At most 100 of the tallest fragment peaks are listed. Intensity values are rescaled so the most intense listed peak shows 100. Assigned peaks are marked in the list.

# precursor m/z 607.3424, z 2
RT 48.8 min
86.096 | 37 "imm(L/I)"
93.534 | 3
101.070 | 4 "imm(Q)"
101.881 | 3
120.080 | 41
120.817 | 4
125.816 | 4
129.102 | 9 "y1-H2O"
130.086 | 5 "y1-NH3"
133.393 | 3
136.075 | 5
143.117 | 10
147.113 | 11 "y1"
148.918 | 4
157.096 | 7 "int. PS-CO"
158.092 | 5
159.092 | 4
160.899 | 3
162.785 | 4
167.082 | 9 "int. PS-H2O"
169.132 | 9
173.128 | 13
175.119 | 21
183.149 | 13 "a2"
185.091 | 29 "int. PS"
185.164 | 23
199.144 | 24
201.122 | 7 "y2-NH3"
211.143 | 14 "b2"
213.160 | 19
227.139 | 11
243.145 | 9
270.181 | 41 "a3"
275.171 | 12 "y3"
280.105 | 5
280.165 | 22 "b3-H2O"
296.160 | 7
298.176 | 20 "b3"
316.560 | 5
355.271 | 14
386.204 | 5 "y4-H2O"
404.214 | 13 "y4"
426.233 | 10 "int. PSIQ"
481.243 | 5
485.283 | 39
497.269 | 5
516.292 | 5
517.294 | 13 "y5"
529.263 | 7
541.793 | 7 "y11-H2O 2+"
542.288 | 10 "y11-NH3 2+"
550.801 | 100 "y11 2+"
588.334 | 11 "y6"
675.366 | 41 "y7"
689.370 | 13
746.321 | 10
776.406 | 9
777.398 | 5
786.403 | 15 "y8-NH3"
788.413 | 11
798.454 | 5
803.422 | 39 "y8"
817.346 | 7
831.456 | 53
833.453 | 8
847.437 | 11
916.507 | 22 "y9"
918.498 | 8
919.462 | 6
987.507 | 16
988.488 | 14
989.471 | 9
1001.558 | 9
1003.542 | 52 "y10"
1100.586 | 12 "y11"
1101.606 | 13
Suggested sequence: IPSIQSAIEGAK
Confidence in the match: 0.99
Formula: C53H92N14O18; Mass error: -1.0 ppm; Bond coverage: 10 of 11; Order not shown by the fragments: G10-A11

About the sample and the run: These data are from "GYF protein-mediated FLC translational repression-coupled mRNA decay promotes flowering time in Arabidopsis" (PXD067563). Organism of origin: Arabidopsis thaliana. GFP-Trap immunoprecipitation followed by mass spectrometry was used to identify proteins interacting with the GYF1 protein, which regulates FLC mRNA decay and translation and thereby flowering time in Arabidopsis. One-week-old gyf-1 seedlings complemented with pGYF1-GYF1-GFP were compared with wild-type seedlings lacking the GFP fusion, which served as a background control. Sample conditions: material: seedlings; time: 1 week old; genotype: wild type; treatment: GFP-Trap pull-down; extract: GFP-Trap immunoprecipitate, on-bead digest. Peptides were produced with trypsin as the protease. How were the spectra acquired? On Orbitrap Eclipse, using HCD.